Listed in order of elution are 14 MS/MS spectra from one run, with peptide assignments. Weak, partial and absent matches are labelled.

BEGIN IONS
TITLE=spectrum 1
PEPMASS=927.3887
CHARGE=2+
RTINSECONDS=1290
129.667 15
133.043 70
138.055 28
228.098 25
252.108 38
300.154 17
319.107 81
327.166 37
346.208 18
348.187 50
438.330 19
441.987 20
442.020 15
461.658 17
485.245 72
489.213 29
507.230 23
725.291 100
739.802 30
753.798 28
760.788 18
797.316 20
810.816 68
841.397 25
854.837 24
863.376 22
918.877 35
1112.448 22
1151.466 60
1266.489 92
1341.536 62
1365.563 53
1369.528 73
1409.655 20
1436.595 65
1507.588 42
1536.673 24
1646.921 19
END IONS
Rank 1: TGC[Carbamidomethyl]VAVDQC[Carbamidomethyl]PC[Carbamidomethyl]VHNSK + a sodium ion in place of a proton (+21.982 Da) (site open)
Match confidence: strong, 90%
Peak annotations: [(133.043, "immonium C(cam)"), (252.108, "internal-HN"), (319.107, "b3+"), (348.187, "y3+"), (485.245, "y4+"), (489.213, "b5+"), (725.291, "b7+"), (753.798, "b13++"), (810.816, "b14++"), (841.397, "y7+"), (918.877, "parent-NH3++"), (1112.448, "y9-NH3+"), (1266.489, "y10+"), (1341.536, "a12+"), (1365.563, "y11+"), (1369.528, "b12+"), (1436.595, "y12+")]

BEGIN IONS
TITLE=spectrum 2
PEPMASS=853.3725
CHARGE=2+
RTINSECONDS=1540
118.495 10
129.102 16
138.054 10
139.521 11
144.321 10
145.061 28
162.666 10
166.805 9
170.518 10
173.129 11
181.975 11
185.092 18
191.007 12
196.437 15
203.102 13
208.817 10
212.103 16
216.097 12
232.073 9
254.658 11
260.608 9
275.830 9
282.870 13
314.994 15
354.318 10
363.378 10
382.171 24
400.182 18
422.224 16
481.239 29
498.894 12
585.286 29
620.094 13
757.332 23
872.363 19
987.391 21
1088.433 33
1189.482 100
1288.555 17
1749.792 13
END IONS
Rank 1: SGATTVTTDDGDYSTSK
Match confidence: very strong, 99%
Precursor mass error: -1.3 ppm; Termini: one end was not made by the enzyme
Peak annotations: [(129.102, "y1-H2O+"), (145.061, "b2+"), (185.092, "internal-TT-H2O"), (203.102, "internal-TT"), (216.097, "b3+"), (400.182, "b5-H2O+"), (422.224, "y4+"), (585.286, "y5+"), (757.332, "y7+"), (872.363, "y8+"), (987.391, "y9+"), (1088.433, "y10+"), (1189.482, "y11+"), (1288.555, "y12+")]

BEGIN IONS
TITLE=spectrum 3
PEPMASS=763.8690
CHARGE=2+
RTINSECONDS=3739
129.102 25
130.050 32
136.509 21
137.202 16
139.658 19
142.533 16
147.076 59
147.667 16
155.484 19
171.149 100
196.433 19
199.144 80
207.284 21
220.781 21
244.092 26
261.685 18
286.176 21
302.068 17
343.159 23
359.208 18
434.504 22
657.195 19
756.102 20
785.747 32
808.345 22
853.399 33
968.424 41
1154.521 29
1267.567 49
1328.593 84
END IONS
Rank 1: VVSSSVDTQVQDIQ and a sodium ion in place of a proton (+21.982 Da), position not fixed by the fragments
Match confidence: strong, 90%
Peak annotations: [(130.050, "y1-NH3+"), (147.076, "y1+"), (171.149, "a2+"), (199.144, "b2+"), (286.176, "b3+"), (853.399, "y7+"), (968.424, "y8+"), (1154.521, "y10+"), (1267.567, "b12+"), (1328.593, "y12+")]

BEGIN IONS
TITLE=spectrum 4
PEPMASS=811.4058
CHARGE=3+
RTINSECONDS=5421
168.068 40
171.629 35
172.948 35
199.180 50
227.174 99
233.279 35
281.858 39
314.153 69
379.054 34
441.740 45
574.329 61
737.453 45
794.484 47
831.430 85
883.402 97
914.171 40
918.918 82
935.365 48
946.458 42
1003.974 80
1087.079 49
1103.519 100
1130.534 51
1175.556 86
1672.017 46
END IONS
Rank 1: LLAQGLAPGLEGSEQDQEAAAVSR with a sodium ion in place of a proton (+21.982 Da) (unlocalised)
Match confidence: weak, 40%
Peak annotations: [(199.180, "a2+"), (227.174, "b2+"), (574.329, "y6+"), (831.430, "y8+"), (883.402, "y17++"), (918.918, "y18++"), (946.458, "y9+"), (1003.974, "y20++"), (1103.519, "y22++")]

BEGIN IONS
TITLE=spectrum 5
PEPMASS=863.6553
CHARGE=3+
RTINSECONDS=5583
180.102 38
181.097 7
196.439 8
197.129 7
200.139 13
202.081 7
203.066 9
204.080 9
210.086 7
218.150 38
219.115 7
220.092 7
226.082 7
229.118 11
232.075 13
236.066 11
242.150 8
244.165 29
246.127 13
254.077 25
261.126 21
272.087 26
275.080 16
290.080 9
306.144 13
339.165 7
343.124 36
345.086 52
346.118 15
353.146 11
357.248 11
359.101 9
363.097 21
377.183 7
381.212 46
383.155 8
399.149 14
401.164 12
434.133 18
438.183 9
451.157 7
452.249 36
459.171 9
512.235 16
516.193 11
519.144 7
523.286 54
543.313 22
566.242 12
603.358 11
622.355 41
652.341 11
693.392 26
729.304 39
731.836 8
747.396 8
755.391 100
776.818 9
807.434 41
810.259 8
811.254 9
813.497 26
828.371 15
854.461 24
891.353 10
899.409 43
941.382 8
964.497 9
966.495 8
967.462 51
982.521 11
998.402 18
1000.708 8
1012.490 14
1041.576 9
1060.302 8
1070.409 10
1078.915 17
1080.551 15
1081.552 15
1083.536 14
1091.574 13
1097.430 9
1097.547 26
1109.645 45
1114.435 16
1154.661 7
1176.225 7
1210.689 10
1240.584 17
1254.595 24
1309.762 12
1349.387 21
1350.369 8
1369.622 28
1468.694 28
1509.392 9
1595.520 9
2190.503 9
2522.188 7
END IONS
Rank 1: DSC[Carbamidomethyl]AC[Carbamidomethyl]NTGGDC[Carbamidomethyl]EC[Carbamidomethyl]LC[Carbamidomethyl]NAVAAYAK plus a sodium ion in place of a proton (+21.982 Da), site not determined
Match confidence: strong, 90%
Peak annotations: [(200.139, "y2-H2O+"), (203.066, "b2+"), (218.150, "y2+"), (242.150, "internal-AVA"), (306.144, "internal-AAY"), (345.086, "b3-H2O+"), (346.118, "internal-AC[Carbamidomethyl]N"), (363.097, "b3+"), (377.183, "internal-AAYA"), (381.212, "y3+"), (434.133, "b4+"), (452.249, "y4+"), (523.286, "y5+"), (622.355, "y6+"), (693.392, "y7+"), (807.434, "y8+"), (941.382, "y17++"), (967.462, "y9+"), (998.402, "y18++"), (1060.302, "b10+"), (1080.551, "y10+"), (1081.552, "y10+ 13C"), (1240.584, "y11+"), (1349.387, "b12+"), (1369.622, "y12+")]

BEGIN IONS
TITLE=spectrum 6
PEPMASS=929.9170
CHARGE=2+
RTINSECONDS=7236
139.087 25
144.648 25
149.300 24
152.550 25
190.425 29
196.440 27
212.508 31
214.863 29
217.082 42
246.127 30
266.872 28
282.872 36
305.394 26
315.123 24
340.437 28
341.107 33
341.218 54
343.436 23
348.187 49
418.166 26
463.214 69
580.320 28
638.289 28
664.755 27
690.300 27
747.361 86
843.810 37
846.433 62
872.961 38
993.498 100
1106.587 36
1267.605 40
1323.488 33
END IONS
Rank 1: SEGDGFC[Carbamidomethyl]LFVGNLN[Deamidated]SNK
Match confidence: strong, 85%
Precursor mass error: -0.5 ppm
Peak annotations: [(217.082, "b2+"), (348.187, "y3+"), (463.214, "y4+"), (747.361, "y7+"), (846.433, "y8+"), (993.498, "y9+"), (1106.587, "y10+")]

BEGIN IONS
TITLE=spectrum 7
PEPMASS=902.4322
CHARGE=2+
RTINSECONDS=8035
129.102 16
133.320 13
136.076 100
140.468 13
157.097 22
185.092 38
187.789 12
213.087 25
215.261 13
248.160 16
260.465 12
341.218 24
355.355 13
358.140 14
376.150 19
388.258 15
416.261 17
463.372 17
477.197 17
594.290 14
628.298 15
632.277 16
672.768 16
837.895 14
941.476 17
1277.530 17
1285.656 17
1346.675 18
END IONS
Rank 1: DPYTGNTISLFQAM[Oxidation]TK with an M+1 precursor
Match confidence: moderate, 65%
Next best: DPYTGN[Deamidated]TISLFQAM[Oxidation]TK (very weak, 15%)
The extra dalton could be deamidation or an isotope peak.
Peak annotations for the leading candidate: [(129.102, "y1-H2O+"), (136.076, "immonium Y"), (185.092, "a2+"), (213.087, "b2+"), (248.160, "y2+"), (358.140, "b3-H2O+"), (376.150, "b3+"), (477.197, "b4+"), (594.290, "y5+"), (941.476, "y8+")]

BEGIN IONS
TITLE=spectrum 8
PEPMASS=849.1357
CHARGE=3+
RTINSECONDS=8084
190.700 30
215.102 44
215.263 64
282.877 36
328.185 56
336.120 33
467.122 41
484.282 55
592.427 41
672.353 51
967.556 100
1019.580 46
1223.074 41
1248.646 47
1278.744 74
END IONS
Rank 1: DVLLSDGPSPAITPITPPTSVITPR with an M+1 precursor
Match confidence: weak, 60%
Peak annotations: [(215.102, "b2+"), (328.185, "b3+"), (484.282, "y9++"), (967.556, "y9+"), (1248.646, "b13-H2O+"), (1278.744, "y12+")]

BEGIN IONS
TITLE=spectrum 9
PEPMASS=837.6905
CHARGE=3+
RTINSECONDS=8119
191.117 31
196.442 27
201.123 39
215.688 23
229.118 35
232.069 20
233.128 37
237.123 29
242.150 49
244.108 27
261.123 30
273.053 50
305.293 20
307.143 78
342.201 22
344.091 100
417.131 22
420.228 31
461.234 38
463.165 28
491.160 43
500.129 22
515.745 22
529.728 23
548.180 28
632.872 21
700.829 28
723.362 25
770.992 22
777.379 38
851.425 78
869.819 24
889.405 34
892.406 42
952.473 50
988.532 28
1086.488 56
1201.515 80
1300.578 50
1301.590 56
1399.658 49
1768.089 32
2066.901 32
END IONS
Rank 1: C[Pyro-carbamidomethyl]EAFGWNTYVVDGHDVEELC[Carbamidomethyl]K
Match confidence: moderate, 75%
Peak annotations: [(201.123, "internal-VE-CO"), (229.118, "internal-VE"), (244.108, "internal-GW"), (273.053, "b2+"), (307.143, "y2+"), (344.091, "b3+"), (420.228, "y3+"), (463.165, "a4+"), (491.160, "b4+"), (548.180, "b5+"), (777.379, "y6+"), (889.405, "y15++"), (892.406, "y7+"), (1086.488, "y9+"), (1201.515, "y10+"), (1300.578, "y11+"), (1301.590, "y11+ 13C"), (1399.658, "y12+")]

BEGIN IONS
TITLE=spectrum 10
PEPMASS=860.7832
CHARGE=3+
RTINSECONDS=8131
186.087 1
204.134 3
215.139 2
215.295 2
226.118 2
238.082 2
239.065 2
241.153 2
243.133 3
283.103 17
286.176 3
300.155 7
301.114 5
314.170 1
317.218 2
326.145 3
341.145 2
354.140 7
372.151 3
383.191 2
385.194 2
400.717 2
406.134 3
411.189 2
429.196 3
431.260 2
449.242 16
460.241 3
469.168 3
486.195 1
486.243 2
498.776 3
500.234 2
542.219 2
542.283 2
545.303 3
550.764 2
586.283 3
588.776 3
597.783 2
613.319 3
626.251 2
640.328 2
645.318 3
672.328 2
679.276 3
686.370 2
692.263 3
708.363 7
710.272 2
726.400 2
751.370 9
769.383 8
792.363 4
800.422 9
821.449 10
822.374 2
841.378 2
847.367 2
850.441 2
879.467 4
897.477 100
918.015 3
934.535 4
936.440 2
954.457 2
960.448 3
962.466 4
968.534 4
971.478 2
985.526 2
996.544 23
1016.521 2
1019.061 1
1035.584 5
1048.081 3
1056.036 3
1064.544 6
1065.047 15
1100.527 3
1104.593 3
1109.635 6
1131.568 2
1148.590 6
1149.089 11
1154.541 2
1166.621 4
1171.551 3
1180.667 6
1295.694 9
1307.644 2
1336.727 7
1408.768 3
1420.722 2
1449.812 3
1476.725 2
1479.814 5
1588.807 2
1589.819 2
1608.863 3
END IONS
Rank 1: EGNANGTTLLEALDAIVPPSRPTDK with an M+1 precursor
Match confidence: strong, 90%
Peak annotations: [(186.087, "internal-NA"), (215.139, "internal-TL"), (243.133, "internal-LE"), (283.103, "b3-H2O+"), (300.155, "internal-ALD"), (301.114, "b3+"), (314.170, "internal-LEA"), (354.140, "b4-H2O+"), (372.151, "b4+"), (400.717, "y7++"), (429.196, "internal-EALD"), (449.242, "y8++"), (460.241, "y4+"), (469.168, "b5-NH3+"), (486.195, "b5+"), (498.776, "y9++"), (626.251, "b7-H2O+"), (800.422, "y7+"), (879.467, "y8-H2O+"), (897.477, "y8+"), (918.015, "y17++"), (954.457, "b10-NH3+"), (968.534, "y18++"), (971.478, "b10+"), (996.544, "y9+"), (1019.061, "y19++"), (1100.527, "b11+"), (1104.593, "y21++"), (1109.635, "y10+"), (1154.541, "b12-NH3+"), (1171.551, "b12+"), (1180.667, "y11+"), (1295.694, "y12+"), (1408.768, "y13+"), (1479.814, "y14+"), (1608.863, "y15+")]

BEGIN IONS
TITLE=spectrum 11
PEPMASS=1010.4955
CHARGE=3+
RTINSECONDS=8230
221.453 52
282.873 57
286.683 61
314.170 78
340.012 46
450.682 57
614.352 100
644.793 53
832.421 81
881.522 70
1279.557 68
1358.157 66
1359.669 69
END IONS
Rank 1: EAIESPVSFLALHNQISNMDSMPELQK with an M+1 precursor
Match confidence: weak, 60%
Peak annotations: [(314.170, "b3+"), (614.352, "y5+"), (832.421, "y7+"), (1279.557, "y11+"), (1358.157, "y24++")]

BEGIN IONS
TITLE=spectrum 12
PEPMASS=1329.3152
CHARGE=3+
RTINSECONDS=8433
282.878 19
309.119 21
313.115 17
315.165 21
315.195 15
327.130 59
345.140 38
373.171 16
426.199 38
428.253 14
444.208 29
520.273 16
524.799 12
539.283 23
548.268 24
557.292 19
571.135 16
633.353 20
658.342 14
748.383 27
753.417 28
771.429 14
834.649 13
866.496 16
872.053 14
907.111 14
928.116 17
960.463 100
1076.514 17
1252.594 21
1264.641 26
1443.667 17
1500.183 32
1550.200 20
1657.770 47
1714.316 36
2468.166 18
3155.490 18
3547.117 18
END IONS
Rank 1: ESQVLLTLTN[Deamidated]PVENITHVTLSAC[Carbamidomethyl]EEEDPDDINSTAK with an M+2 precursor
Match confidence: weak, 40%
Next best: ESQVLLTLTNPVEN[Deamidated]ITHVTLSAC[Carbamidomethyl]EEEDPDDINSTAK with an M+2 precursor (very weak, 35%); ESQVLLTLTNPVENITHVTLSAC[Carbamidomethyl]EEEDPDDINSTAK with an M+3 precursor (very weak, 15%)
The extra dalton could be deamidation or an isotope peak.
Peak annotations for the leading candidate: [(315.165, "internal-SQV"), (327.130, "b3-H2O+"), (345.140, "b3+"), (426.199, "b4-H2O+"), (428.253, "internal-SQVL"), (444.208, "b4+"), (520.273, "y5+"), (539.283, "b5-H2O+"), (557.292, "b5+"), (633.353, "y6+"), (748.383, "y7+"), (753.417, "b7-H2O+"), (771.429, "b7+"), (866.496, "b8-H2O+"), (960.463, "y9+"), (1500.183, "y27++"), (1657.770, "y30++"), (1714.316, "y31++")]

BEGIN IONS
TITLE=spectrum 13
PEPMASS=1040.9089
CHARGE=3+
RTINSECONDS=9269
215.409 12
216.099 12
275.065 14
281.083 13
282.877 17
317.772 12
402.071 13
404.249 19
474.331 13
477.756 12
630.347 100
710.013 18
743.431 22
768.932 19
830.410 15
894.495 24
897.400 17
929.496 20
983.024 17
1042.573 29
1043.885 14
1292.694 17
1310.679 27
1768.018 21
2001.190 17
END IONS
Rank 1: LPDELGGLVSLTDLLVSQNLIDALPESIGK with an M+1 precursor
Match confidence: weak, 60%
Peak annotations: [(216.099, "internal-SQ"), (404.249, "y4+"), (630.347, "y6+"), (743.431, "y7+"), (894.495, "b9+"), (929.496, "y9+"), (1042.573, "y10+"), (1310.679, "b13+")]

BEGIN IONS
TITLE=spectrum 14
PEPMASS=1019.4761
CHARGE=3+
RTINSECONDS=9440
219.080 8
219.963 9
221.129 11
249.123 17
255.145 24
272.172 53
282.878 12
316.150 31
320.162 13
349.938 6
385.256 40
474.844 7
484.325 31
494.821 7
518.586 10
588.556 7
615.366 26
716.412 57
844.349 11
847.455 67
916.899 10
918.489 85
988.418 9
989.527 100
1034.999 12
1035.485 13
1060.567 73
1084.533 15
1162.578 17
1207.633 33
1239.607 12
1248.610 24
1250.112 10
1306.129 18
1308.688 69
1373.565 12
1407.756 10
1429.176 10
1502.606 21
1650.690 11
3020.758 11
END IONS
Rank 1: SLDMDGNGVVSFEEFVTFAAAMTMVLPR + a sodium ion in place of a proton (+21.982 Da) (site open)
Match confidence: strong, 90%
Peak annotations: [(221.129, "internal-TF-CO"), (249.123, "internal-TF"), (255.145, "y2-NH3+"), (272.172, "y2+"), (316.150, "b3+"), (320.162, "internal-TFA"), (385.256, "y3+"), (484.325, "y4+"), (615.366, "y5+"), (716.412, "y6+"), (847.455, "y7+"), (918.489, "y8+"), (989.527, "y9+"), (1034.999, "y18++"), (1060.567, "y10+"), (1084.533, "y19++"), (1162.578, "y21++"), (1207.633, "y11+"), (1239.607, "y23-NH3++"), (1308.688, "y12+"), (1373.565, "b13+"), (1407.756, "y13+"), (1502.606, "b14+")]

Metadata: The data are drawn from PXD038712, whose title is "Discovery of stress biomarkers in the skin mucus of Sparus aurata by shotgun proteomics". Taxonomy: Sparus aurata. Recorded for this sample: material: skin mucus; treatment: hypoxia. Peptides were produced with trypsin as the protease. The experiment used Q Exactive as its mass spectrometer.